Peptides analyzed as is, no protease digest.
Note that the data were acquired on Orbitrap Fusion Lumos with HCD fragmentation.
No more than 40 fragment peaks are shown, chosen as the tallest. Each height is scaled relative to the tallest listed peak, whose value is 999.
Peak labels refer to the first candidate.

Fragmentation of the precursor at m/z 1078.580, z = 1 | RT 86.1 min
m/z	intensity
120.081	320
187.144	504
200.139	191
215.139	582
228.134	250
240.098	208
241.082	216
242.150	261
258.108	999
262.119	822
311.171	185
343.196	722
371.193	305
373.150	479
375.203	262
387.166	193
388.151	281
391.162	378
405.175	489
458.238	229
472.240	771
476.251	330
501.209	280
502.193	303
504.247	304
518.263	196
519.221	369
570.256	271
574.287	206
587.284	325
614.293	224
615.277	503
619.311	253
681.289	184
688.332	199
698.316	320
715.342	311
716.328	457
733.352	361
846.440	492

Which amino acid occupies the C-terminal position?
Leucine or isoleucine (L/I)

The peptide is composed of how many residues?
It contains 9 residues.

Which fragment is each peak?
b2 (215.139), b3 (343.196), b4 (472.240), b5 (619.311), b6 (733.352), b7 (846.440), b6-H2O (715.342), b6-NH3 (716.328), a2 (187.144), int. LQE (371.193), int. EFN-H2O (373.150), int. FNI (375.203), int. QEF-H2O (387.166), int. EFN (391.162), int. QEF (405.175), int. FNIT (476.251), int. EFNI (504.247), int. LQEF (518.263), int. QEFN (519.221), imm. F (120.081)

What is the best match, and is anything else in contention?
TLQEFNITL (0.99)

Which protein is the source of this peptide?
DENN domain-containing protein 5A (DENND5A, Q6IQ26), residues 1269 to 1277.

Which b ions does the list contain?
b2, b3, b4, b5, b6 and b7.

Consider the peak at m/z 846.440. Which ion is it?
Assignment for m/z 846.440: b7, i.e. the first 7 residues (TLQEFNI), charge 1+.